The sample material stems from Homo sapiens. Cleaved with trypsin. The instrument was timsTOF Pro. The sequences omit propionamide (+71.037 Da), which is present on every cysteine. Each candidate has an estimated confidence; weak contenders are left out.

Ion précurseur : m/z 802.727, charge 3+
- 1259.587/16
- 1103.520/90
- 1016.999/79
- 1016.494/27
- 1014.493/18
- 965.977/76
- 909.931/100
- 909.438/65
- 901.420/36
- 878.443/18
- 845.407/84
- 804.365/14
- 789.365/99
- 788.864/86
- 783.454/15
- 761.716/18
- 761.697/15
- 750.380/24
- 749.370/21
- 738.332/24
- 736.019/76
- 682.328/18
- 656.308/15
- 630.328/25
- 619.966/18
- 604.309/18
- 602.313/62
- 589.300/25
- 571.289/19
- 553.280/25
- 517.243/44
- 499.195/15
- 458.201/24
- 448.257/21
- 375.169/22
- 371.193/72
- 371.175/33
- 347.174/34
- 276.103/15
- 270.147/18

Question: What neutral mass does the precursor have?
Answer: Neutral mass: 2405.159 Da; formula: (m/z − 1.00728) × 3.

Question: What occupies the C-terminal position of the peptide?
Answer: Arginine (R).

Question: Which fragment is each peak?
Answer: y5 (602.313) | y6 +F (749.370) | y8 +HQ (1014.493) | y11 +TGS (1259.587) | y13^2 +DT (738.332) | y14^2 +T (788.864) | y15^2 +I (845.407) | y16^2 +Q (909.438) | y17^2 +L (965.977) | y18^2 +T (1016.494) | y19^2 +C (1103.520) | y19^3 (736.019) | b3 +SIC (375.169) | b5 +TL (589.300) | b4-H2O (458.201) | b5-H2O (571.289) | a3 (347.174) | internal-CT (276.103) | internal-CTLQ (517.243) | y14^2 isotope (789.365)

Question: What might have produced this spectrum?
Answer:
1. SICTLQITDTTGSHQFPAMQR, 99%